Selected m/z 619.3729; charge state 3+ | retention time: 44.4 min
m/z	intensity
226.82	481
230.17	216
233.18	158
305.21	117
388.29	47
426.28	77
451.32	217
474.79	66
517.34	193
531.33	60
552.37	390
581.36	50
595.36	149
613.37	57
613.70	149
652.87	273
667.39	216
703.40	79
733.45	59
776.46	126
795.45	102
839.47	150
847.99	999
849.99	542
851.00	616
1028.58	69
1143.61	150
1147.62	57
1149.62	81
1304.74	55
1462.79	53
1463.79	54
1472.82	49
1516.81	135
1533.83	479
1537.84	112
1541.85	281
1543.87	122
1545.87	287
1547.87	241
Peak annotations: [(451.32, "y1 +K[TMTpro]"), (552.37, "y2 +T"), (667.39, "y3 +D"), (795.45, "y4 +Q"), (426.28, "b2 2+ +[TMTpro]-K[TMTpro]N"), (474.79, "b3 2+ +N[Ammonia-loss]"), (531.33, "b4 2+ +L"), (595.36, "b5 2+ +Q"), (1304.74, "b6 +D"), (652.87, "b6 2+"), (703.40, "b7 2+ +T"), (613.37, "parent-H2O 3+"), (613.70, "parent-NH3 3+"), (305.21, "cleaved tag")]
Proposed sequence: [TMTpro]-K[TMTpro]NN[Ammonia-loss]LQDTK[TMTpro]
Confidence: 0.70
Measured neutral mass: 1855.097 Da

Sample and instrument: The peptides result from digestion with trypsin. Measurements were performed with Orbitrap Fusion Lumos as the instrument.